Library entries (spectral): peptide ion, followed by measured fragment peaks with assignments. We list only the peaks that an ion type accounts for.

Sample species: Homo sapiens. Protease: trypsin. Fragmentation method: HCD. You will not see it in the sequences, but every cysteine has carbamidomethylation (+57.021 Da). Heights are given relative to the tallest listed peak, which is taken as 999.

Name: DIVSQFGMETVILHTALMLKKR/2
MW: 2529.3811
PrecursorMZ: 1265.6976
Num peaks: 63
110.072 76 H immonium
120.081 102 F immonium
175.120 419 y1
187.108 101 int(VS)
198.089 42 int(SQ-H2O)
201.124 850 a2
216.099 179 int(SQ)
229.119 679 b2
239.115 42 int(HT)
251.151 42 int(LH)
261.092 54 int(ME)
297.156 73 int(VSQ-H2O)
303.216 149 y2
315.169 87 int(VSQ)
328.188 388 b3
363.168 67 int(SQF)
397.208 99 b4-H2O
415.219 129 b4
431.310 237 y3
465.181 60 int(FGME)
525.267 80 b5-H2O
543.282 77 b5
544.395 209 y4
672.339 58 b6-H2O
673.328 49 b6-NH3
675.436 248 y5
690.349 156 b6
730.349 57 b7-NH3
747.369 98 b7
788.521 193 y6
859.557 324 y7
878.413 81 b8
921.032 109 y16++
943.585 51 y8-NH3
960.605 632 y8
989.437 46 b9-H2O
994.569 140 y17++
1007.450 56 b9
1049.594 40 y18-H2O++
1050.086 81 y18-NH3++
1058.605 43 y18++
1079.662 72 y9-H2O
1090.494 90 b10-H2O
1093.111 48 y19-H2O++
1093.606 71 y19-NH3++
1097.665 999 y9
1102.113 205 y19++
1108.493 61 b10
1151.646 82 y20++
1189.563 70 b11-H2O
1193.730 46 y10-NH3
1199.681 42 y21-NH3++
1208.199 75 y21++
1208.702 134 y21++ M+1
1210.750 864 y10
1257.197 369 precursor-NH3++
1323.834 755 y11
1422.903 261 y12
1523.951 323 y13
1652.994 240 y14
1784.034 78 y15
1841.054 251 y16
1988.111 120 y17
Assignment confidence: confident